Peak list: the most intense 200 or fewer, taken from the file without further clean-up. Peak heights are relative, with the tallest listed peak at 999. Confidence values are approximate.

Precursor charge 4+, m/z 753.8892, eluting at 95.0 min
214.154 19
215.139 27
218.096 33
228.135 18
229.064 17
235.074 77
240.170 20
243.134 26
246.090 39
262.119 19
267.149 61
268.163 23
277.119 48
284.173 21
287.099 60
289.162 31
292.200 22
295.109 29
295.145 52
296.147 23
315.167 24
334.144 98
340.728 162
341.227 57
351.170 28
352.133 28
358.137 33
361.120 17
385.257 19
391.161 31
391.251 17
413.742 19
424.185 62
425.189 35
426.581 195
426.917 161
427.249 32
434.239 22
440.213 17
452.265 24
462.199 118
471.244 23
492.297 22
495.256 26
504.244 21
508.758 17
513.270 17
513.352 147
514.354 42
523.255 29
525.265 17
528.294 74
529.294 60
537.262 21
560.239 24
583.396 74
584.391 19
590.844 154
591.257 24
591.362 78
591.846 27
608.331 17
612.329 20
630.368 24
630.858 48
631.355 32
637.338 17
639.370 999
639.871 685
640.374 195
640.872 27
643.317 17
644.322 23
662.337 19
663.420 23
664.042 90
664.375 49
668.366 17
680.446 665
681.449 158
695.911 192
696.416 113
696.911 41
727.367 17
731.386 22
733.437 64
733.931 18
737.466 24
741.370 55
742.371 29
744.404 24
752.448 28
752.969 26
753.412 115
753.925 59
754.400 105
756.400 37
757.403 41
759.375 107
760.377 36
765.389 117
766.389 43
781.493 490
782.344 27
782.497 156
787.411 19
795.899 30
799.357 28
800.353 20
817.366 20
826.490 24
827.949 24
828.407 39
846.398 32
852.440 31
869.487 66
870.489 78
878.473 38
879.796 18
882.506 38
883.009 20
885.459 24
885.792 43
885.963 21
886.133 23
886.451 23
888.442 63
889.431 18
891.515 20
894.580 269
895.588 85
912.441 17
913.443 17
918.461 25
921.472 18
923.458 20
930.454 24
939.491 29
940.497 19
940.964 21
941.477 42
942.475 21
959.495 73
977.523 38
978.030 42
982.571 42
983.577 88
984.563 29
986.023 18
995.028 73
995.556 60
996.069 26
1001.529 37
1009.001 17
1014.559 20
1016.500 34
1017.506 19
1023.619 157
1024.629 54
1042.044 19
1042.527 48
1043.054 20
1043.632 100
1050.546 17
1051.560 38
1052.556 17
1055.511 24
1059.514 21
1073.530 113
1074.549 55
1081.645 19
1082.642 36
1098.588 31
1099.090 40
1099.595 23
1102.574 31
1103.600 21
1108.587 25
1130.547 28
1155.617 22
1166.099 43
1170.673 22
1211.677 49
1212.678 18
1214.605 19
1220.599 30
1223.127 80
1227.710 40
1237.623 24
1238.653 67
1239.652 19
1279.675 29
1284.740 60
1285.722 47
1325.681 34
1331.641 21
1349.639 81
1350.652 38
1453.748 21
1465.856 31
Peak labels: 287.099 b3, 358.137 b4, 385.257 y3, 413.742 y7^2, 426.581 y11^3, 426.917 y11^3 M+1, 427.249 y11^3 M+2, 513.352 y4, 514.354 y4 M+1, 590.844 y10^2, 630.368 y11-H2O^2, 630.858 y11-NH3^2, 631.355 y11-NH3^2 M+1, 639.370 y11^2, 639.871 y11^2 M+1, 640.374 y11^2 M+2, 640.872 y11^2 M+3, 695.911 y12^2, 696.416 y12^2 M+1, 696.911 y12^2 M+2, 799.357 b9-H2O, 800.353 b9-H2O M+1, 817.366 b9, 826.490 y7, 827.949 y14^2, 885.459 y15^2, 885.792 y24^3, 885.963 y15^2 M+1, 886.133 y24^3 M+1, 912.441 b10-H2O, 913.443 b10-H2O M+1, 930.454 b10, 977.523 y17^2, 978.030 y17^2 M+1, 982.571 y8, 1042.044 y18^2, 1098.588 y19^2, 1099.090 y19^2 M+1, 1099.595 y19^2 M+2, 1130.547 b12
Match: DGNASGTTLLEALDC(+47.98)ILPPTRPTDKPLR 85%
Mods: trioxidation on C15; Molecular formula: C127H214N36O46S; Monoisotopic mass: 3011.5234 Da; Bond coverage: 15 of 27; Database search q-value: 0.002; Neutral mass: 3011.528 Da

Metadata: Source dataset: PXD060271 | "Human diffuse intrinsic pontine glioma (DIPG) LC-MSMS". Sampled organism(s): Homo sapiens. Proteins were digested with trypsin. Note that the data were acquired on Q Exactive HF with HCD fragmentation.